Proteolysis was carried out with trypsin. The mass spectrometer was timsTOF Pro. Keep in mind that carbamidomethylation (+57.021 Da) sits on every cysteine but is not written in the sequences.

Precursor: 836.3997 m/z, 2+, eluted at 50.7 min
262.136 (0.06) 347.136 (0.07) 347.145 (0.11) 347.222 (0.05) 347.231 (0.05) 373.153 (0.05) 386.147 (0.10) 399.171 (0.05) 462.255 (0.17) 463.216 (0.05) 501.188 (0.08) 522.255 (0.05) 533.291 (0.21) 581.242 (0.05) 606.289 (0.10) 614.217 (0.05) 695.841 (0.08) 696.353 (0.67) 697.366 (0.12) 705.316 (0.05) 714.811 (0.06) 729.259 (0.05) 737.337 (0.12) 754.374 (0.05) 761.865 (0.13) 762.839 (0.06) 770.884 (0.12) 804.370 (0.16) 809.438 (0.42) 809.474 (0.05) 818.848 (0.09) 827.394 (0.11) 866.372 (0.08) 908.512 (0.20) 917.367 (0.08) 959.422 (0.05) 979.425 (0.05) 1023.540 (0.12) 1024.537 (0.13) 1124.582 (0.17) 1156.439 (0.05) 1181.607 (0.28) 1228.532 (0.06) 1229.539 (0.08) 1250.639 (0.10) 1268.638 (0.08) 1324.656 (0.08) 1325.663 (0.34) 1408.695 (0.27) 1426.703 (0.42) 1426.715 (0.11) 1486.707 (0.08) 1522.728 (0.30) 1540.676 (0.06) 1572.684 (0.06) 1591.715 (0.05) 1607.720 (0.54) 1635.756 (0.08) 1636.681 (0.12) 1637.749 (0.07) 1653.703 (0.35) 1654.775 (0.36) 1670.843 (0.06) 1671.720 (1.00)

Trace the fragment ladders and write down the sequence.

Neutral mass 1670.785 Da (precursor m/z 836.3997, 2+).

y ions, from the C-terminus, starting at water plus a proton (19.018):
y 347.231: +328.213 = a stretch that the mass alone does not identify
y 462.255: +115.024 = D
y 533.291: +71.036 = A
y 696.353: +163.062 = Y
y 809.438: +113.085 = L/I
y 908.512: +99.074 = V
y 1023.540: +115.028 = D
y 1124.582: +101.042 = T
y 1181.607: +57.025 = G
y 1268.638: +87.031 = S
y 1325.663: +57.025 = G
y 1426.703: +101.040 = T
Remainder from the last y ion to MH+: 245.09 = possibly M + N

These steps get as far as (245.09 Da)TGSGTDVLYAD(328.213 Da), leaving the gaps open. Leu and Ile weigh the same, so both are written L.

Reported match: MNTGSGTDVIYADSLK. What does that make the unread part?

245.09: MN, 245.083 by calculation
328.213: SLK, 328.211 by calculation
Whole peptide: calculated 1670.782 Da, measured 1670.785.

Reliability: high, 99%
Peak labels: 347.231 y3 | 462.255 y4 | 533.291 y5 | 696.353 y6 | 809.438 y7 | 908.512 y8 | 1023.540 y9 | 1124.582 y10 | 1181.607 y11 | 1268.638 y12 | 1325.663 y13 | 1426.703 y14 | 770.884 y15^2 | 347.136 b3 | 1250.639 y12-18 | 1408.695 y14-18 | 1522.728 y15-18 | 761.865 y15-18^2 | 386.147 b4-18 | 959.422 b10-17 | 827.394 p-18^2 | 463.216 internal-IYAD | 1024.537 y9+i
Further peaks fit a co-eluting peptide: M(+15.99)PQASFQEMGGMVDK [z=2] - 373.153 b3 | 606.289 y6 | 737.337 y7 | 866.372 y8 | 1228.532 y11